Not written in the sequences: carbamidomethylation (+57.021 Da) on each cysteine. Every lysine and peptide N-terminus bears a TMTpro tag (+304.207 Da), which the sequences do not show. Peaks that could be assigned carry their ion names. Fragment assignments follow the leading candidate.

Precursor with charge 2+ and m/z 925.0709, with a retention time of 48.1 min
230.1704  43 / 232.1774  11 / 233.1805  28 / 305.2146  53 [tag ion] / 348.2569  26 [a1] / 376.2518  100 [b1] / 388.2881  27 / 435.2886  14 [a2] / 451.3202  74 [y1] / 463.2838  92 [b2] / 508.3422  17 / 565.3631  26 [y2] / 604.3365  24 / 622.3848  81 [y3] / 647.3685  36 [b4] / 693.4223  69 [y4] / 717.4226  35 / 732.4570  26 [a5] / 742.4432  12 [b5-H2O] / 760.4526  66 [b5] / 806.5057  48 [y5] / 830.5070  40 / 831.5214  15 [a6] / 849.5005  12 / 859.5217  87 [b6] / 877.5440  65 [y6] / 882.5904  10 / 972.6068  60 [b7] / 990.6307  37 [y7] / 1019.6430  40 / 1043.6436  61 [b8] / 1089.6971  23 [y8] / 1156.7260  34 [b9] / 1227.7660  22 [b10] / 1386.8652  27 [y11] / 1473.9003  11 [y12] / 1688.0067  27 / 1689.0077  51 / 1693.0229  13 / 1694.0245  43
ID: ASPSIVIALAGNK (prob. 99%)
Molecular formula: C71[13C]14H147N17[15N]4O23 | Mass error: -3.1 ppm | Bonds covered: 11 of 12 | Source protein: Ras-related protein Rab-5B (RAB5B, P61020) | Location: 122-134 | Species: Homo sapiens | Residues the ladder does not order: P3-S4

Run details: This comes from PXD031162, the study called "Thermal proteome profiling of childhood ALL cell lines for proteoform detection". The sample was obtained from Homo sapiens. Experimental condition: material: cells; health: childhood B cell precursor acute lymphoblastic leukemia; extract: soluble protein after heat treatment; fraction: 56. Enzyme: trypsin. The instrument in this experiment was Q Exactive HF; ions were fragmented by HCD.